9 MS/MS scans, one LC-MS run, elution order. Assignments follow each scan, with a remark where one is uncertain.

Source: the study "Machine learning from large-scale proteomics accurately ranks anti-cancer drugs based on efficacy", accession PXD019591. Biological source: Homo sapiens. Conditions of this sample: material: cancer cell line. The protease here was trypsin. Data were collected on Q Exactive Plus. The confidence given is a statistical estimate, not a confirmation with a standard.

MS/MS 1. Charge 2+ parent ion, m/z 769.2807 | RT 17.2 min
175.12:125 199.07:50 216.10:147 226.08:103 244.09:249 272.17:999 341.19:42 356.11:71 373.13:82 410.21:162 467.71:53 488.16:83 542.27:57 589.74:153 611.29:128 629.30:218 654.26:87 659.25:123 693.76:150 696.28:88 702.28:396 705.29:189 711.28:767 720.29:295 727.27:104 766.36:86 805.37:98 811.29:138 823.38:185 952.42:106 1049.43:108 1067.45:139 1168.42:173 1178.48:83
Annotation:
m/z 175.12: y1 +R
m/z 272.17: y2 +P
m/z 727.27: y6
m/z 244.09: b2 +NE
m/z 373.13: b3 +E
m/z 488.16: b4 +D
m/z 811.29: b7 +EGH
m/z 341.19: y3-H3PO4
m/z 542.27: y5-H3PO4
m/z 629.30: y6-H3PO4
m/z 766.36: y7-H3PO4
m/z 823.38: y8-H3PO4
m/z 952.42: y9-H3PO4
m/z 1067.45: y10-H3PO4
m/z 226.08: b2-H2O
m/z 356.11: b3-NH3
m/z 1168.42: b11-H3PO4
m/z 216.10: a2
m/z 720.29: precursor-H3PO4²⁺
Call: NEEDEGHSNSS(+79.97)PR
Certainty: 0.98
Alternatives: nothing close

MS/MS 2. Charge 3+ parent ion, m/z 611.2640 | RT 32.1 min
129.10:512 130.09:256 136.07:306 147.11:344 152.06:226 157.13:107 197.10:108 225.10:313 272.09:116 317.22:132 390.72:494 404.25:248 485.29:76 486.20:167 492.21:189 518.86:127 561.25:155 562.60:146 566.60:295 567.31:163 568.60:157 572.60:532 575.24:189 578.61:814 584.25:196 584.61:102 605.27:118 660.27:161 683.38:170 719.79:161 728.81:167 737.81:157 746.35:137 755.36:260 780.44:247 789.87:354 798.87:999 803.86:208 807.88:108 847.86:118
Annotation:
m/z 147.11: y1 +K
m/z 317.22: y3 +GL
m/z 404.25: y4 +S
m/z 567.31: y5 +Y
m/z 847.86: y15²⁺
m/z 225.10: b2 +HS
m/z 129.10: y1-H2O
m/z 130.09: y1-NH3
m/z 755.36: y14-H3PO4²⁺
m/z 798.87: y15-H3PO4²⁺
m/z 584.25: b11-H3PO4²⁺
m/z 737.81: b14-H3PO4²⁺
m/z 197.10: a2
m/z 578.61: precursor-H3PO4³⁺
m/z 605.27: precursor-H2O³⁺
Call: HSGSDRSSFS(+79.97)HYSGLK
Certainty: 0.35
Alternatives: HSGSDRSS(+79.97)FSHYSGLK (0.20); HSGS(+79.97)DRSSFSHYSGLK (0.20); HSGSDRS(+79.97)SFSHYSGLK (0.15)

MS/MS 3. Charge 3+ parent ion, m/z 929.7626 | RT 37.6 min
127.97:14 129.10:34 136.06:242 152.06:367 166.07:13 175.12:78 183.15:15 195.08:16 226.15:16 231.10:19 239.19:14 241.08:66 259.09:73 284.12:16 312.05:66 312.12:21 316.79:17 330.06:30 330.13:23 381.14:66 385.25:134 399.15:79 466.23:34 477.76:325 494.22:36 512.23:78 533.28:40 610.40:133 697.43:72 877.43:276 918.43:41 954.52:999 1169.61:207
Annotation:
m/z 175.12: y1 +R
m/z 385.25: y3 +PI
m/z 610.40: y5 +PK
m/z 697.43: y6 +S
m/z 954.52: y8 +PC(+57.02)
m/z 477.76: y8²⁺
m/z 1169.61: y10 +SQ
m/z 877.43: y16²⁺
m/z 259.09: b2 +EE
m/z 330.13: b3 +A
m/z 533.28: y9-NH3²⁺
m/z 241.08: b2-H2O
m/z 312.12: b3-H2O
m/z 399.15: b4-H2O
m/z 512.23: b5-H2O
m/z 231.10: a2
m/z 226.15: internal PK
Call: EEASLLSHS(+79.97)PGTSNQSQPC(+57.02)SPKPIR
Certainty: 0.50
Alternatives: EEASLLS(+79.97)HSPGTSNQSQPC(+57.02)SPKPIR (0.20); EEAS(+79.97)LLSHSPGTSNQSQPC(+57.02)SPKPIR (0.20)

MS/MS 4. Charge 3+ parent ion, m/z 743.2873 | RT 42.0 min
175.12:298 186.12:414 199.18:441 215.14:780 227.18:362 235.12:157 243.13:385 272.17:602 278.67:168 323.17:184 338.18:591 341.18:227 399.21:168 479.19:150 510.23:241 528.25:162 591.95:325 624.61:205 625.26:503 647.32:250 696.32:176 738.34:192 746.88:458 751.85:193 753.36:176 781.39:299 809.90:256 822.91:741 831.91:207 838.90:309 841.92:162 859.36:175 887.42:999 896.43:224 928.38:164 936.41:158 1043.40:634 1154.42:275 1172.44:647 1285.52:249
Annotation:
m/z 175.12: y1 +R
m/z 399.21: y3 +HS
m/z 528.25: y4 +E
m/z 859.36: y7 +DSE
m/z 243.13: b2 +LE
m/z 928.38: y8-H3PO4
m/z 1043.40: y9-H3PO4
m/z 1172.44: y10-H3PO4
m/z 1285.52: y11-H3PO4
m/z 215.14: a2
Call: LEGDSDDLLEDS(+79.97)DSEEHSR
Certainty: 0.75
Alternatives: LEGDSDDLLEDSDS(+79.97)EEHSR (0.25)

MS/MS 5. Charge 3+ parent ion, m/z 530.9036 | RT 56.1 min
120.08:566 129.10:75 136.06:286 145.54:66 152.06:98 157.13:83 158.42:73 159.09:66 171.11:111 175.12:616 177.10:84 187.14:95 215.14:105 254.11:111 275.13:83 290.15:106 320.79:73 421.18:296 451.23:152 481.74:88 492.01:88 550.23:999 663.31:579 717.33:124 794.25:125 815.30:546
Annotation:
m/z 175.12: y1 +R
m/z 290.15: y2 +D
m/z 421.18: y3 +M
m/z 550.23: y4 +E
m/z 663.31: y5 +L
m/z 815.30: b7
m/z 120.08: Imm-F
Call: ARS(+79.97)GTFDLLEMDR
Certainty: 0.55
Alternatives: ARSGT(+79.97)FDLLEMDR (0.45)

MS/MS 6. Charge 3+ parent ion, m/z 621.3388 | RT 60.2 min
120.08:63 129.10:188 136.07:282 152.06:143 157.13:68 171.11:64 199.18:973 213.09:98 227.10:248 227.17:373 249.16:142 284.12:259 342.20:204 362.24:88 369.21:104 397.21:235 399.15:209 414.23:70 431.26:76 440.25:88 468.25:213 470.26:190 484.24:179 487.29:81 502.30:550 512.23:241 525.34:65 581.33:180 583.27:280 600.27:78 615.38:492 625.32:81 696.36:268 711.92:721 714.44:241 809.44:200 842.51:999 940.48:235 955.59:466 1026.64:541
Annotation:
m/z 362.24: y3 +SKK
m/z 600.27: y5 +AS(+79.97)
m/z 940.48: y9
m/z 227.17: b2 +IL
m/z 342.20: b3 +D
m/z 625.32: b6 +PEG
m/z 809.44: b8 +LA
m/z 129.10: y1-H2O
m/z 431.26: y4-H3PO4
m/z 502.30: y5-H3PO4
m/z 615.38: y6-H3PO4
m/z 714.44: y7-H3PO4
m/z 842.51: y9-H3PO4
m/z 955.59: y10-H3PO4
m/z 1026.64: y11-H3PO4
m/z 711.92: y15-H3PO4²⁺
m/z 199.18: a2
m/z 171.11: internal GL
m/z 213.09: internal DP
m/z 227.10: internal PE
m/z 284.12: internal PEG
m/z 397.21: internal PEGL
m/z 399.15: internal DPEG
m/z 468.25: internal PEGLA
m/z 581.33: internal PEGLAL
Call: ILDPEGLALGAVIAS(+79.97)SKK
Certainty: 0.60
Alternatives: ILDPEGLALGAVIASS(+79.97)KK (0.35)

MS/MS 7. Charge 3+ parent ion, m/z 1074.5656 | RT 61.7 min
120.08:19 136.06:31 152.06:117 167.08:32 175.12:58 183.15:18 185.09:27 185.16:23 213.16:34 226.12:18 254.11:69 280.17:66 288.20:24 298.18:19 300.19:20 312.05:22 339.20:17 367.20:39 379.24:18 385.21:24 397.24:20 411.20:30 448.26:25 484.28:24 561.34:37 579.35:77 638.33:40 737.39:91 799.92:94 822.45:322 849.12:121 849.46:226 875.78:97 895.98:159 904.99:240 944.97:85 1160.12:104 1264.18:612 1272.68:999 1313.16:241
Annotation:
m/z 175.12: y1 +R
m/z 288.20: y2 +L
m/z 822.45: y7
m/z 944.97: y18²⁺
m/z 1313.16: y28²⁺
m/z 213.16: b2 +VL
m/z 300.19: b3 +S
m/z 397.24: b4 +P
m/z 484.28: b5 +S
m/z 895.98: y18-H3PO4²⁺
m/z 1264.18: y28-H3PO4²⁺
m/z 379.24: b4-H2O
m/z 579.35: b6-H2O
m/z 185.16: a2
m/z 226.12: internal PGA
m/z 280.17: internal LSP-H2O
m/z 298.18: internal LSP
m/z 339.20: internal LPGA
m/z 385.21: internal LSPS
m/z 411.20: internal PGAGGA
Call: VLSPSLPGAGGAGGLVPLPGAPGGRPS(+79.97)PPNPELR
Certainty: 0.90
Alternatives: nothing close

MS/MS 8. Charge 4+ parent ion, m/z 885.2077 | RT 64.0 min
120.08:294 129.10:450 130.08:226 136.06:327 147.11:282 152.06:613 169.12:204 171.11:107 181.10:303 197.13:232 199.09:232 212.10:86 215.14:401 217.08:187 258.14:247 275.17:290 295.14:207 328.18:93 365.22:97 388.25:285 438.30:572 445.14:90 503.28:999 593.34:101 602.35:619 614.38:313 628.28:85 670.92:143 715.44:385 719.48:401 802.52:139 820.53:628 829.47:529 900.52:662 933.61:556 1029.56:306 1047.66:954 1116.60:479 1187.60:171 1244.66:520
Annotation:
m/z 147.11: y1 +K
m/z 275.17: y2 +Q
m/z 388.25: y3 +L
m/z 503.28: y4 +D
m/z 602.35: y5 +V
m/z 715.44: y6 +L
m/z 829.47: y7 +N
m/z 900.52: y8 +A
m/z 1029.56: y9 +E
m/z 1116.60: y10 +S
m/z 1244.66: y12 +GA
m/z 438.30: b4
m/z 719.48: b7 +PAL
m/z 820.53: b8 +T
m/z 933.61: b9 +I
m/z 1047.66: b10 +N
m/z 129.10: y1-H2O
m/z 258.14: y2-NH3
m/z 802.52: b8-H2O
m/z 614.38: b12-H3PO4²⁺
m/z 670.92: b13-H3PO4²⁺
m/z 197.13: internal PV
m/z 212.10: internal NP
m/z 215.14: internal LT
m/z 217.08: internal SE
m/z 328.18: internal LVD
Call: KPVLPALTINPT(+79.97)IAEGPSPTSEGASEANLVDLQK
Certainty: 0.75
Alternatives: KPVLPALTINPTIAEGPS(+79.97)PTSEGASEANLVDLQK (0.20)

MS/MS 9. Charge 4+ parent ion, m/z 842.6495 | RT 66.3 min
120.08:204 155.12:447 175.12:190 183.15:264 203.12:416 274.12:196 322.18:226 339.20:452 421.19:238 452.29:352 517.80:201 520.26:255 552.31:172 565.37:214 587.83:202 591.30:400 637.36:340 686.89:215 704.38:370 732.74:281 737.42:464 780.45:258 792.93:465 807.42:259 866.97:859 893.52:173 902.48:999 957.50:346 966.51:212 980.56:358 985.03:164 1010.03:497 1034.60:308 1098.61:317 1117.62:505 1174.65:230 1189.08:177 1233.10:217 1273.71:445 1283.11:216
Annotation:
m/z 175.12: y1 +R
m/z 780.45: y6
m/z 980.56: y8 +SI
m/z 1117.62: y9 +H
m/z 1273.71: y11 +GV
m/z 637.36: y11²⁺
m/z 686.89: y12²⁺ +V
m/z 737.42: y13²⁺ +T
m/z 866.97: y15²⁺ +MQ
m/z 902.48: y16²⁺ +A
m/z 966.51: y17²⁺ +Q
m/z 1010.03: y18²⁺ +S
m/z 1233.10: y22²⁺
m/z 792.93: y14-NH3²⁺
m/z 957.50: y17-H2O²⁺
m/z 274.12: b3-H3PO4
m/z 421.19: b4-H3PO4
m/z 520.26: b5-H3PO4
m/z 591.30: b6-H3PO4
m/z 704.38: b7-H3PO4
m/z 120.08: Imm-F
Call: GFS(+79.97)FVAITSDDESQAMQTVGVHSIVQQLHR
Certainty: 0.98
Alternatives: nothing close